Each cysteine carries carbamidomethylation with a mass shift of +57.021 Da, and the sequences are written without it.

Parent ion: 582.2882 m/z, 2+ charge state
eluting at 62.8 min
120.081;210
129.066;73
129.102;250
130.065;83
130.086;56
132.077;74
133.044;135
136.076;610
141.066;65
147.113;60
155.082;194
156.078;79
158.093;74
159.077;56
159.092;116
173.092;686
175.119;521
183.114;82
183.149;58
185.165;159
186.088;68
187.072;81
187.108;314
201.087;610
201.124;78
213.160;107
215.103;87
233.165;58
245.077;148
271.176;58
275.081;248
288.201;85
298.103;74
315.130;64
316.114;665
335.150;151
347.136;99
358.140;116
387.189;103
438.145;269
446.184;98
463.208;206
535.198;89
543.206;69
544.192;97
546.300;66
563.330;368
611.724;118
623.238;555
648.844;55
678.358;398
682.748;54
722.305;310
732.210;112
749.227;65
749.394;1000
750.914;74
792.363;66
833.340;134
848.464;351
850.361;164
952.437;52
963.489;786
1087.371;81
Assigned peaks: 175.119 -> y1+, 288.201 -> y2+, 563.330 -> y4+, 678.358 -> y5+, 749.394 -> y6+, 848.464 -> y7+, 963.489 -> y8+, 201.087 -> b2+, 316.114 -> b3+, 158.093 -> y1-NH3+, 271.176 -> y2-NH3+, 546.300 -> y4-NH3+, 298.103 -> b3-H2O+, 173.092 -> a2+, 159.077 -> internal-AD-CO, 187.072 -> internal-AD, 187.108 -> internal-DV-CO, 215.103 -> internal-DV, 245.077 -> internal-ED, 315.130 -> internal-ADQ, 120.081 -> immonium F
Possible identities: {"AEDVADQFLR": "99%"}
Formula: C50H78N14O18; Theoretical neutral mass: 1162.5619 Da; Error: -0.0 ppm; Explained intensity: 54%

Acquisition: The proteins underwent trypsin digestion. Mass spectrometer: Q Exactive HF.